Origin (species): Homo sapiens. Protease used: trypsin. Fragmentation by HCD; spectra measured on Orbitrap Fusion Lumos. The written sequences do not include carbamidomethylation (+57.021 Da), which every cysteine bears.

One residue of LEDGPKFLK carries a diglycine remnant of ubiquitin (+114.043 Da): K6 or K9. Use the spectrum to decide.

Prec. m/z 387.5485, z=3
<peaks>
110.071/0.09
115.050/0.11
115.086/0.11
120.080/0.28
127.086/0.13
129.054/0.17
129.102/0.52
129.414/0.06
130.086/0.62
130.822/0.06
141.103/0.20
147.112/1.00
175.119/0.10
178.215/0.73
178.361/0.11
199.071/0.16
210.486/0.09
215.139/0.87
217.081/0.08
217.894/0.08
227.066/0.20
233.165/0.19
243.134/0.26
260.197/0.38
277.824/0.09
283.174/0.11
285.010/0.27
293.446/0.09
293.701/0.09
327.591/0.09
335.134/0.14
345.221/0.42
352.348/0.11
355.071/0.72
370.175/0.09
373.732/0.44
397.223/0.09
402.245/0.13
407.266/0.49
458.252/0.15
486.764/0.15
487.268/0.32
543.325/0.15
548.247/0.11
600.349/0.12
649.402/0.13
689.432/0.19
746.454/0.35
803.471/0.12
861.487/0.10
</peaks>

y(1) at 147.112, y(2) at 260.197 and y(3) at 407.266 can be matched with the modification on K6, but not with it on K9. Site: K6. Peptide: LEDGPK(gg)FLK.

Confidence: near certain
What each peak is: 147.11 y(1), 260.20 y(2), 407.27 y(3), 649.40 y(4), 746.45 y(5), 373.73 y(5)^2+, 803.47 y(6), 402.25 y(6)^2+, 243.13 b(2), 129.10 y(1)-H2O, 130.09 y(1)-NH3, 215.14 a(2), 487.27 int PK(gg)F, 600.35 int PK(gg)FL, 120.08 imm F